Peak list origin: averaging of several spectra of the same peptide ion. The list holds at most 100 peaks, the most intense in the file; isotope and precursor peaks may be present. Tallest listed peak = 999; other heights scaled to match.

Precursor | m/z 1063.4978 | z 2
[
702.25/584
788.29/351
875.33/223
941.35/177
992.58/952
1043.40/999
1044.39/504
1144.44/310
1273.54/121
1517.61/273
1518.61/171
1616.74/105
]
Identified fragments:
* 788.29 = y8
* 875.33 = y9
* 1043.40 = y11
* 1144.44 = y12
* 1273.54 = y13
* 702.25 = y14(2+)
* 1517.61 = y15
* 1616.74 = y16
* 992.58 = y21(2+)
* 1044.39 = y11+i
* 1518.61 = y15+i
Match: AAPAAGAVDEETPASSPPSDASK
Certainty: 90%
Molecular formula: C88H140N24O37
Monoisotopic mass: 2124.9811 Da
Bond coverage: 9 of 22

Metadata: This one is from Zea mays. Fragmentation technique: HCD. The fragment scans are low resolution (about ±0.5 m/z).